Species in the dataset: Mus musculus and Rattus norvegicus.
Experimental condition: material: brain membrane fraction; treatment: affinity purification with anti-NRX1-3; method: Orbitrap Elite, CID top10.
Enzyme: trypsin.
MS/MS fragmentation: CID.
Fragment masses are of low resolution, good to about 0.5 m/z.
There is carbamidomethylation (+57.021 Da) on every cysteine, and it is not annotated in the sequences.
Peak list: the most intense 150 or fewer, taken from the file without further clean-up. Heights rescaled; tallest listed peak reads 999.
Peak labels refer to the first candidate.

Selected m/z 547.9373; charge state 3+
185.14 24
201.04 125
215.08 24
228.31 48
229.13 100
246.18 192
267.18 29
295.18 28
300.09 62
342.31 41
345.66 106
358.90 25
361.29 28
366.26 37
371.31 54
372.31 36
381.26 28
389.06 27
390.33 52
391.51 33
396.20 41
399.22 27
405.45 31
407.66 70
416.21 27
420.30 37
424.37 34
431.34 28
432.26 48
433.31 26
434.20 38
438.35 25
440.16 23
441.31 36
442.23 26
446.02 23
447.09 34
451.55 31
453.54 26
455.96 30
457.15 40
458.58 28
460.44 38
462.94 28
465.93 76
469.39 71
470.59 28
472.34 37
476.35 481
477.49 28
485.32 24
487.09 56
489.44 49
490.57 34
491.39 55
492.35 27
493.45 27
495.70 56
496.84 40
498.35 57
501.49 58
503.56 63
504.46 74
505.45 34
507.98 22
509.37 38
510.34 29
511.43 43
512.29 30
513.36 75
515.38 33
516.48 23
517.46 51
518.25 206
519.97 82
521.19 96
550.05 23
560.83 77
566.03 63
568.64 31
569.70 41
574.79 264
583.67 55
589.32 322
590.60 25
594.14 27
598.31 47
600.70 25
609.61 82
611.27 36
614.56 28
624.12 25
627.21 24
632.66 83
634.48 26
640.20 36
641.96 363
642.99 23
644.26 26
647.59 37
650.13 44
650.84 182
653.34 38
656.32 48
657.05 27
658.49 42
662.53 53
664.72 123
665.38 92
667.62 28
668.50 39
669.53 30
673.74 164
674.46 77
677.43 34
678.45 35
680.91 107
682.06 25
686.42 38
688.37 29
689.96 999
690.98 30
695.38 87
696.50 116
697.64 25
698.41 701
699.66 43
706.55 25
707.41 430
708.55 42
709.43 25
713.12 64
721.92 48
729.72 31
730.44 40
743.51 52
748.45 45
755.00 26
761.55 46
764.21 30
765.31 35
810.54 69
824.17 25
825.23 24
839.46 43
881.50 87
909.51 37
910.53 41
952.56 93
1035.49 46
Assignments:
246.18	y2
361.29	y3
476.35	y4
589.32	y5
345.66	y6++
650.84	y12++
707.41	y13++
229.13	b2
342.31	b3
695.38	b6
881.50	b8
952.56	b9
518.25	b10-H2O++
574.79	b11-H2O++
689.96	b13-H2O++
698.41	y13-H2O++ or b13++
477.49	y4 isotope
Interpretation: DLLSHEDAATLN(+0.98)DVK (good)
Mods: deamidation on N12 | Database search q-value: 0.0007